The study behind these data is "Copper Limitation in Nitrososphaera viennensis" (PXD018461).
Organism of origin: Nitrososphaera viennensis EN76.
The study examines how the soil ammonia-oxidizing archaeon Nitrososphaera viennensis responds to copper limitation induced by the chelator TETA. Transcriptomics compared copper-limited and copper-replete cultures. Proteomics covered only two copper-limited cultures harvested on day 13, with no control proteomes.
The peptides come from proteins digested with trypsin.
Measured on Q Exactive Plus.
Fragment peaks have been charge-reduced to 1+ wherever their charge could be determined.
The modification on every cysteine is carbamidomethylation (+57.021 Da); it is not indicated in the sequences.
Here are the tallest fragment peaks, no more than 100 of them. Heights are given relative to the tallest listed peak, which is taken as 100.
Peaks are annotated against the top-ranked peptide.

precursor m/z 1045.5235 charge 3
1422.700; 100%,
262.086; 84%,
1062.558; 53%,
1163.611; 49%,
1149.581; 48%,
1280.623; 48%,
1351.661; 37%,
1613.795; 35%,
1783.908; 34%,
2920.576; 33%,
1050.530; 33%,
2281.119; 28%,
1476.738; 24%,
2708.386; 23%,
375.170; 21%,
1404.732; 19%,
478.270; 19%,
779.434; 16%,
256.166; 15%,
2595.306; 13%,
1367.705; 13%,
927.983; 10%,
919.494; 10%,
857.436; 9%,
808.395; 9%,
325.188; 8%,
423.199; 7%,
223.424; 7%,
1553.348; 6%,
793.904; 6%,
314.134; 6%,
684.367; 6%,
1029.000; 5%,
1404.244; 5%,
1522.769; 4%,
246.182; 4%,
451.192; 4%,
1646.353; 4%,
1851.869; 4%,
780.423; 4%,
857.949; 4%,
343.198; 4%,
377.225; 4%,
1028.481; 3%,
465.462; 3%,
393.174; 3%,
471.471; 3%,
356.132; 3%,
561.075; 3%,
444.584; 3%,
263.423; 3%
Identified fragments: y2 +VK 246.182, y3 +M 377.225, y4 +T 478.270, y7 +TSI 779.434, y10 +PAD 1062.558, y11 +S 1149.581, y12 +M 1280.623, y13 +A 1351.661, y14 +A 1422.700, b3 +ALA 256.166, b4 +S 343.198, b9 919.494, b10 +M 1050.530, b11 +L 1163.611, b14 +PTD 1476.738, b15 +H 1613.795, b17 +VA 1783.908, b18++ +A 927.983, b4-H2O 325.188, int. PTD 314.134, int. DHVA 423.199, int. PTDH 451.192
Shortlist:
* ALASYGDKIMLPTDHVAAMSPADTSITMVK - 99%
Theoretical neutral mass: 3133.5498 Da
Explained intensity: 63%
Bonds covered: 16 of 29
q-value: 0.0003
Organism: Nitrososphaera viennensis
Neutral mass: 3133.549 Da
Stretches of unproven order: A1-A3, Y5-I9, P12-D14, P21-D23, T24-I26, V29-K30